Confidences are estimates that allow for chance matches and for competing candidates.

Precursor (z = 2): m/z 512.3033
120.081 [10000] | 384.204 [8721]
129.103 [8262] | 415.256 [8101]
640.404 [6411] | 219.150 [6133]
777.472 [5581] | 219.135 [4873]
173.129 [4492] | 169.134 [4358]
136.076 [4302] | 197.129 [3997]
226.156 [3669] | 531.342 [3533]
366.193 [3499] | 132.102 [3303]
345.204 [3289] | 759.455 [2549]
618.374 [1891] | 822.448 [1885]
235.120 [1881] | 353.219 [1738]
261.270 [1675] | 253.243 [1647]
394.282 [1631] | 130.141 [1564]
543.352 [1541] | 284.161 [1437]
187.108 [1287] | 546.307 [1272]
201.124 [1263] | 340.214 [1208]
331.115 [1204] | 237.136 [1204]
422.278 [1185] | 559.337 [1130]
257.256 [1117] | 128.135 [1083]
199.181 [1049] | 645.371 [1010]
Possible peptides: {"FVHPKPVSL": "99%"}
Monoisotopic mass: 1022.5913 Da
Intensity explained: 64%
Bonds covered: 6 of 8
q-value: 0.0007
Organism: Homo sapiens
Peak annotations: {"132.102": "y1", "219.135": "y2", "415.256": "y4", "543.352": "y5", "640.404": "y6", "777.472": "y7", "384.204": "b3", "201.124": "y2-H2O", "759.455": "y7-H2O", "366.193": "b3-H2O", "219.150": "a2", "169.134": "int(PV-CO)", "187.108": "int(VS)", "197.129": "int(PV)", "226.156": "int(PK)", "235.120": "int(HP)", "237.136": "int(VH)", "284.161": "int(PVS)", "422.278": "int(PKPV)", "120.081": "imm(F)"}

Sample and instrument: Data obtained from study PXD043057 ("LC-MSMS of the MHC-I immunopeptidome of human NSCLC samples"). This sample is of Homo sapiens origin. Was there a digestion step? No, the peptides were measured without protease treatment. Spectra from orbitrap.